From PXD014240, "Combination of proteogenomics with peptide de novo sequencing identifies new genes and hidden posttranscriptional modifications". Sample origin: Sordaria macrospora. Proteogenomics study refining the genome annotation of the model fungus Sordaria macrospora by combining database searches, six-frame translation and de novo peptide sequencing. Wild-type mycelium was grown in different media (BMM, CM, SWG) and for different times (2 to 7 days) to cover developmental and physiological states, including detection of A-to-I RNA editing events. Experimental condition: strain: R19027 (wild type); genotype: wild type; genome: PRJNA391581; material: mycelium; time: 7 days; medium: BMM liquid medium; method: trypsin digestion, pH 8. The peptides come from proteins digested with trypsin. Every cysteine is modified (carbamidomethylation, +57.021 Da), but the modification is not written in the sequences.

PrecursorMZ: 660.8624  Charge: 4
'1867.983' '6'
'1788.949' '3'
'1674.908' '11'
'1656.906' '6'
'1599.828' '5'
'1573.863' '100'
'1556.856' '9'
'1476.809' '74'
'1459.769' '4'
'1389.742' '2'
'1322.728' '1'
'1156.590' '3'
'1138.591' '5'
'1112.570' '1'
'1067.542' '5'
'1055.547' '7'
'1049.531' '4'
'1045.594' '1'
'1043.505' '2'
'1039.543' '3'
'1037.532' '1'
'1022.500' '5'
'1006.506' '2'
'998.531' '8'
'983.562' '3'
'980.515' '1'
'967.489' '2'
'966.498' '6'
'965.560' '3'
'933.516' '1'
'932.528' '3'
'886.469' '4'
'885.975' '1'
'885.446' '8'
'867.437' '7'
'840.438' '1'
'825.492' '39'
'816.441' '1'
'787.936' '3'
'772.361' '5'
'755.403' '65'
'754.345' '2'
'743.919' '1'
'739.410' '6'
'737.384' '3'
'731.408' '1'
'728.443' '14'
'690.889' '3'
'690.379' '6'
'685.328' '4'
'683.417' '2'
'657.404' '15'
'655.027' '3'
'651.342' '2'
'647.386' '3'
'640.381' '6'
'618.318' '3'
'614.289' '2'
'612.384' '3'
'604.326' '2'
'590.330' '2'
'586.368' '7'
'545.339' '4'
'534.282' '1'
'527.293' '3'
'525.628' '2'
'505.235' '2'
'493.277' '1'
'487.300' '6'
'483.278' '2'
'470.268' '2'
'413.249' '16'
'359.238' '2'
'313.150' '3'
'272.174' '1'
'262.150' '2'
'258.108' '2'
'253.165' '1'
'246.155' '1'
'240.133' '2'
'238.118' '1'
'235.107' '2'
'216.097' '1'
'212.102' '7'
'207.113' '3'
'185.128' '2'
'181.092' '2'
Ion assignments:
* 647.39 = y5
* 1322.73 = y10
* 690.38 = y11++ +G
* 1476.81 = y12 +P
* 1573.86 = y13 +P
* 1674.91 = y14 +T
* 1788.95 = y15 +N
* 470.27 = b4
* 527.29 = b5 +G
* 640.38 = b6 +L
* 755.40 = b7 +D
* 966.50 = b9 +PN
* 1067.54 = b10 +T
* 534.28 = b10++
* 1459.77 = y12-NH3
* 1556.86 = y13-NH3
* 1656.91 = y14-H2O
* 885.98 = y15-H2O++
* 886.47 = y15-NH3++
* 1867.98 = y16-H2O
* 1112.57 = y20-H2O++
* 253.17 = b2-NH3
* 737.38 = b7-H2O
* 1049.53 = b10-H2O
* 1037.53 = b19-NH3++
* 612.38 = a6
* 1039.54 = a10
* 212.10 = internal PN
* 216.10 = internal NT
* 258.11 = internal EAG
* 313.15 = internal PNT
Assignment: LREAGLDPNTPPGLFQMRPLVYR
Certainty: probable, 90%
Precursor error: +7.5 ppm
Explained intensity: 59%
Bonds covered: 11 of 22
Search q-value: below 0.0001
From protein: Uncharacterized protein (SMACR_07760, A0A8S8ZPT6)
Protein positions: 111-133
Precursor neutral mass: 2639.420 Da
Probably co-isolated: SFLEHASLLGTPAAVQIAR (3+), giving b2 235.11, y2 246.16, y3 359.24, y4 487.30, y5 586.37, b5 614.29, y6 657.40, b6 685.33, y7 728.44, b7 772.36, y8 825.49, b8 885.45, y10 983.56, b9 998.53, b10 1055.55, b11 1156.59